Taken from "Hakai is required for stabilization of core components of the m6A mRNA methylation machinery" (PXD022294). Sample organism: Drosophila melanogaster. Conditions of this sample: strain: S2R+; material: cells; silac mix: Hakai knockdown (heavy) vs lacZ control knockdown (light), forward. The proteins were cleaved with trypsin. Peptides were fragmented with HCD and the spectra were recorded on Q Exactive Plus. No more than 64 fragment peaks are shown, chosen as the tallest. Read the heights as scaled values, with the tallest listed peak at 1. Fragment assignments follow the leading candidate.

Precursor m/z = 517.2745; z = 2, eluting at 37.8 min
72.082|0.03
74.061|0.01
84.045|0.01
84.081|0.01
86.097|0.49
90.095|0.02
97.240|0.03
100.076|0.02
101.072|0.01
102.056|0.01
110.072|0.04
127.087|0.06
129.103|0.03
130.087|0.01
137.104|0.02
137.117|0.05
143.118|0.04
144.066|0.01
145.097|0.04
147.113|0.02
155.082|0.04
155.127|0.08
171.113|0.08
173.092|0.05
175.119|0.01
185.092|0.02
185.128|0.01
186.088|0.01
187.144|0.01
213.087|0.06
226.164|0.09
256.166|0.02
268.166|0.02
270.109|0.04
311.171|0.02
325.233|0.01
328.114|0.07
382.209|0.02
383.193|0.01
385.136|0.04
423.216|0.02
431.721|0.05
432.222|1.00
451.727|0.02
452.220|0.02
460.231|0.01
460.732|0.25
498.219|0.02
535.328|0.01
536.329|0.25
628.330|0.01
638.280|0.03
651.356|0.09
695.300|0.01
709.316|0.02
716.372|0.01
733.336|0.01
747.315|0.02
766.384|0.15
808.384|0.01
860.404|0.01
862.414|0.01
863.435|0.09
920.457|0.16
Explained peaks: y1 +K(+8) (155.127), y2 +A (226.164), y3 +V (325.233), y5 +PN (536.329), y6 +D (651.356), y7 +D (766.384), y8 +P (863.435), y8^2 (432.222), y9 +G (920.457), y9^2 (460.732), b2 +LG (171.113), b3 +P (268.166), b4 +D (383.193), b5 +D (498.219), b7 +PN (709.316), b8 +V (808.384), y1-H2O (137.117), y8-H2O^2 (423.216), y9-H2O^2 (451.727), y9-NH3^2 (452.220), a2 (143.118), int GP-CO (127.087), int GP (155.082), int PD-CO (185.092), int PD (213.087), int GPD (270.109), int PNV (311.171), int PDD (328.114), int PNVA (382.209), int GPDD (385.136), int PDDPNV (638.280), Imm-V (72.082), Imm-L/I (86.097)
ID: LGPDDPNVAK(+8) - 0.99
Molecular formula: C38[13C]6H72N10[15N]2O16; Precursor error: +1.3 ppm; Backbone bonds with an ion: 8 of 9; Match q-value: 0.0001; Protein match: Kinesin light chain (Klc, P46824); Organism: Drosophila melanogaster; Neutral mass: 1032.534 Da